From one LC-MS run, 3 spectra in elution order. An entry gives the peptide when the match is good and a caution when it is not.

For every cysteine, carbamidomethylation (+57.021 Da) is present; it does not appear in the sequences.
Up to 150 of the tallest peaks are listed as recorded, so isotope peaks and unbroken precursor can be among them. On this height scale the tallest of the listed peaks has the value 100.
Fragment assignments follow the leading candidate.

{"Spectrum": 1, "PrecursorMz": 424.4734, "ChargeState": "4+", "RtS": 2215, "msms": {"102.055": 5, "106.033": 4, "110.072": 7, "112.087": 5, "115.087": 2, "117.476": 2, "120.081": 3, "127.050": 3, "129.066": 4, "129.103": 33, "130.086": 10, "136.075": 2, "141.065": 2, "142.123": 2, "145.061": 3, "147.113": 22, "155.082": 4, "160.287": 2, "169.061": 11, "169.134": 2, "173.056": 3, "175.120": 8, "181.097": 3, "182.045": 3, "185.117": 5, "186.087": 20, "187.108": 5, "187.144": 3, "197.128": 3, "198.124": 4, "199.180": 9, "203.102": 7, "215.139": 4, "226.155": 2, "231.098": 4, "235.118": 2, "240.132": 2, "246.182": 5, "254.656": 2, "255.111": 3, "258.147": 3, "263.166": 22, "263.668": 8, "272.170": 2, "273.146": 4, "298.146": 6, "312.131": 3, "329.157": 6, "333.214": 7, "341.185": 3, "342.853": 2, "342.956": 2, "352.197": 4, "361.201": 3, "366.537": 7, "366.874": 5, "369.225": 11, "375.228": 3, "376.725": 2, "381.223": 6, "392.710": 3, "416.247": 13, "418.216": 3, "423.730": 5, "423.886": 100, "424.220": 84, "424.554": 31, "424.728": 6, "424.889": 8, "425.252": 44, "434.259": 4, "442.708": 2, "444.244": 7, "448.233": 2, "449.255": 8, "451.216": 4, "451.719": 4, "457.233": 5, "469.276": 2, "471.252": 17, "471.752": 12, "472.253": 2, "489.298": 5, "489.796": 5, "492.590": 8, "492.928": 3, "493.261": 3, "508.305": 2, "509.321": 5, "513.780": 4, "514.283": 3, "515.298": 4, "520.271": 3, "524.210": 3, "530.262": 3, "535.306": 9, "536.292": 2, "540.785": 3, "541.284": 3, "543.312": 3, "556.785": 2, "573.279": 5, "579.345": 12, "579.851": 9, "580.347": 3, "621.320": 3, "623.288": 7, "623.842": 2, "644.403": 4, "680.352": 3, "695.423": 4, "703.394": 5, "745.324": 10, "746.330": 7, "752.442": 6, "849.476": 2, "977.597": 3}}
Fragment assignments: no assignments
Peptide: no reliable match

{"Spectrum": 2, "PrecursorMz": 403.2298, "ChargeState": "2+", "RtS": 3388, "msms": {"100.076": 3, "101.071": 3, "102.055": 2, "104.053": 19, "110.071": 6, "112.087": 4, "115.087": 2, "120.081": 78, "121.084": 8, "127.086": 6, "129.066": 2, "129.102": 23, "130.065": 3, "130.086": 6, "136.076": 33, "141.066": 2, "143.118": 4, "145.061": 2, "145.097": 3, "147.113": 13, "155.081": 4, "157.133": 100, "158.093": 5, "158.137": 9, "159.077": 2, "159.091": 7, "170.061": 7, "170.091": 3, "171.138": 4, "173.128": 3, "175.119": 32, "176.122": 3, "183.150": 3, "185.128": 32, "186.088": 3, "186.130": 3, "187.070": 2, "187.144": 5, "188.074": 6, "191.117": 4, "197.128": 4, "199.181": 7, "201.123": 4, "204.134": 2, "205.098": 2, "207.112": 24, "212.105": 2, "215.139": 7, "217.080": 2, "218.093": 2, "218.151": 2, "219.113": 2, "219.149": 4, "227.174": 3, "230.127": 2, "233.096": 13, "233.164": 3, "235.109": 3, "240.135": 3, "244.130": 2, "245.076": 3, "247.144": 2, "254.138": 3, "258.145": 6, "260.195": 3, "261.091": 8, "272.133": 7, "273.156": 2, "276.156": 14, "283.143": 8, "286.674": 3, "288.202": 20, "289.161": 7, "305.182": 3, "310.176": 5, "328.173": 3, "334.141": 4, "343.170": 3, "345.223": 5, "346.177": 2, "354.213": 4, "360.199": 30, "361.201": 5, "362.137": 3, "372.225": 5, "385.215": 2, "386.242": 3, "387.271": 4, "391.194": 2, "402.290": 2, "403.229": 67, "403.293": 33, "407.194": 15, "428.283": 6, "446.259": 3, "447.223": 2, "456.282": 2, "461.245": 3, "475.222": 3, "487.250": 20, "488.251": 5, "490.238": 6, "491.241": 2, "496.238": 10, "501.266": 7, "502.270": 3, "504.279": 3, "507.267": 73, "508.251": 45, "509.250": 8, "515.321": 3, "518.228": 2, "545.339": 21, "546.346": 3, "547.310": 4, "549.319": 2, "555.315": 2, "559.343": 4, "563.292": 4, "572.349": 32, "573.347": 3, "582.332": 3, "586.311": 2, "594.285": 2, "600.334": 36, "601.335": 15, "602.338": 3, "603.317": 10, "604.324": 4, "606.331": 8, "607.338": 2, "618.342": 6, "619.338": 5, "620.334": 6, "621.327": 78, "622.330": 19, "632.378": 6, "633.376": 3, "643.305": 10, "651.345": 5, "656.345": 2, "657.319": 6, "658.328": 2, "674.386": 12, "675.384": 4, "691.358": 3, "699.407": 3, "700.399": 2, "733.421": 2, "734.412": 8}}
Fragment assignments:
157.133  a2
621.327  y5
403.229  precursor++
185.128  b2
129.102  y1-H2O
104.053  imm(M)
622.330  y5 M+1
407.194  y3
276.156  y2
147.113  y1
603.317  y5-H2O
158.137  a2 M+1
734.412  y6
258.145  y2-H2O
130.086  y1-NH3
490.238  y4-H2O
604.324  y5-H2O M+1
475.222  LTME internal
362.137  TME internal
186.130  b2 M+1
102.055  imm(E)
491.241  y4-H2O M+1
346.177  LTM internal
Peptide: ALLTMEK [very likely, 95%]
Likely co-fragmented peptide: SGKVDIVFANR (3+), giving b2 145.061, y1 175.119, b3 273.156, y2 289.161, y3 360.199, b4 372.225, b5 487.250, y4 507.267, b6 600.334, b7 699.407

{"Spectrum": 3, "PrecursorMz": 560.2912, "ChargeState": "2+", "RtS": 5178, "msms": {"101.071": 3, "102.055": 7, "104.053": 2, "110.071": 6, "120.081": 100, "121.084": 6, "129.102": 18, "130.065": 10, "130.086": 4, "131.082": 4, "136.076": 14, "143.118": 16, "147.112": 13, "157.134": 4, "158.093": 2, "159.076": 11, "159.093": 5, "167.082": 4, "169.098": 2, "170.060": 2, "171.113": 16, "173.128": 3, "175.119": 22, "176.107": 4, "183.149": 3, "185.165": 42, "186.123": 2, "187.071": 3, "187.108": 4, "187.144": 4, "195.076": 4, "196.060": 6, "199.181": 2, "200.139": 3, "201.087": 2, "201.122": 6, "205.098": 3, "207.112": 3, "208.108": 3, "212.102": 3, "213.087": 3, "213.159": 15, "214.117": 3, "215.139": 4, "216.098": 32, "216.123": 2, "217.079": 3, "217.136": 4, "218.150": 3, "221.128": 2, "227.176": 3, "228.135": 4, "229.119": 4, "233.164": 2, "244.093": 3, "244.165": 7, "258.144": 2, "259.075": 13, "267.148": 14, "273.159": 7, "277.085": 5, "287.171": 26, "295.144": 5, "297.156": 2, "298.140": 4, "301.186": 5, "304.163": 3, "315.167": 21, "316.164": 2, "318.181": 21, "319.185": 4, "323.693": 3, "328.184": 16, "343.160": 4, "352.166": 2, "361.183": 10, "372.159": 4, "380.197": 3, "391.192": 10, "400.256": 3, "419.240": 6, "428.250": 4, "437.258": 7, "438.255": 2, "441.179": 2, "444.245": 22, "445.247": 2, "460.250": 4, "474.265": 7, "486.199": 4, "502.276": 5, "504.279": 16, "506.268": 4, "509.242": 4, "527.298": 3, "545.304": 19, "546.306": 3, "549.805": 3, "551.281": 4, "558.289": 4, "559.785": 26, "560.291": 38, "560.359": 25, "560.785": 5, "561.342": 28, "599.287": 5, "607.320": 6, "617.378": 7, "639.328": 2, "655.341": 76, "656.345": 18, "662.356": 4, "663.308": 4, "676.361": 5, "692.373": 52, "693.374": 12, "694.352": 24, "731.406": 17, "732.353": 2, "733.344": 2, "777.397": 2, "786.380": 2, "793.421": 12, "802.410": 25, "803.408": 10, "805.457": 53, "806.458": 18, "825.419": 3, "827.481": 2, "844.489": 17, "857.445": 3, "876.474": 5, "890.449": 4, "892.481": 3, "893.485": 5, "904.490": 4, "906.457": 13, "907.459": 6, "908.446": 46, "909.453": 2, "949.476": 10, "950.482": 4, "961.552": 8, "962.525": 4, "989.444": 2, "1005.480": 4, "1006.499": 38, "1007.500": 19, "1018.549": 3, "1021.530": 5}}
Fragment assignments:
120.081  imm(F)
655.341  y6
1006.499  y9
560.291  precursor++
802.410  y7
444.245  y4
318.181  b3
1007.500  y9 M+1
129.102  y1-H2O
656.345  y6 M+1
171.113  b2
143.118  a2
147.112  y1
803.408  y7 M+1
949.476  y8
102.055  imm(E)
121.084  imm(F) M+1
319.185  b3 M+1
298.140  PAE internal
950.482  y8 M+1
130.086  y1-NH3
558.289  y5
445.247  y4 M+1
258.144  y2-H2O
352.166  GFF internal
Peptide: IGFFPNPAEK [very likely, 90%]
Likely co-fragmented peptide: TGGVIFAIGER (2+), giving b2 159.076, y1 175.119, b3 216.098, y2 304.163, b4 315.167, y3 361.183, b5 428.250, y4 474.265, y5 545.304, y6 692.373, y7 805.457, y9 961.552

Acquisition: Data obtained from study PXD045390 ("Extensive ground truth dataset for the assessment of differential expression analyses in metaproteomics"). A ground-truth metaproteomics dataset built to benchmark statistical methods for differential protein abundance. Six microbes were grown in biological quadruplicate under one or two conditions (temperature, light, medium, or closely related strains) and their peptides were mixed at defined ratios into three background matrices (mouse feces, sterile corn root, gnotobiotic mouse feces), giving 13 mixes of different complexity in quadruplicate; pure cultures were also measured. Protein cleavage by trypsin. Fragment spectra were generated by HCD and measured on Orbitrap Exploris 480.